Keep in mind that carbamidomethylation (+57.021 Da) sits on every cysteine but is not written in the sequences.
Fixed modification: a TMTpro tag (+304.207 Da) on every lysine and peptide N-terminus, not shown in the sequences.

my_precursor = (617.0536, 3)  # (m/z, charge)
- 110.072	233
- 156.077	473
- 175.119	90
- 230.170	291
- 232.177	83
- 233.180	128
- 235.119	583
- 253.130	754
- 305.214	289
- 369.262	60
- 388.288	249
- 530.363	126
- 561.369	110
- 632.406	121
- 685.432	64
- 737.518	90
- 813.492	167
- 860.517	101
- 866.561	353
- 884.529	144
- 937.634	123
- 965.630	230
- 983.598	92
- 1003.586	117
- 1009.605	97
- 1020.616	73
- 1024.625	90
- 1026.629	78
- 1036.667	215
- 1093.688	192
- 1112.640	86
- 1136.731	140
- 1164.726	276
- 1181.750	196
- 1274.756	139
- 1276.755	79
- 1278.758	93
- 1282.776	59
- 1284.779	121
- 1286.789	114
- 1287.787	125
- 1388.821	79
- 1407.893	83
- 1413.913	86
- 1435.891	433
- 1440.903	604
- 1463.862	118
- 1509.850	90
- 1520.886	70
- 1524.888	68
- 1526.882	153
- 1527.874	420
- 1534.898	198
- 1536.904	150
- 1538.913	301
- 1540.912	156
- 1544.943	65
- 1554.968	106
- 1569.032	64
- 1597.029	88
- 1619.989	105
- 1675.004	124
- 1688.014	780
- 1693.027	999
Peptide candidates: {"KEVAGAKPH": "99%"}
Calculated mass: 1848.1403 Da
Error: -0.7 ppm
Intensity explained: 39%
Protein: MICOS complex subunit MIC60 (IMMT, Q16891)
Species: Homo sapiens
Measured neutral mass: 1848.139 Da
Termini: one end was not made by the enzyme
Residues whose order the peaks leave open: none
Annotated peaks: 110.072 imm H, 156.077 y1, 235.119 y2-H2O, 253.130 y2, 305.214 whole tag, 369.262 b1++, 561.369 internal GAK, 632.406 internal AGAK, 685.432 y3, 737.518 b1, 813.492 y5, 866.561 b2, 884.529 y6, 937.634 a3, 965.630 b3, 983.598 y7, 1036.667 b4, 1093.688 b5, 1112.640 y8, 1136.731 a6, 1164.726 b6, 1569.032 a7, 1597.029 b7

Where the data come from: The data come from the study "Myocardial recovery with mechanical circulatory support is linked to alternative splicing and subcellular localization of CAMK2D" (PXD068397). The material is from Homo sapiens. The proteins had been digested by trypsin. MS used: Q Exactive HF-X. Charge deconvolution was applied to those fragments whose charge was readable.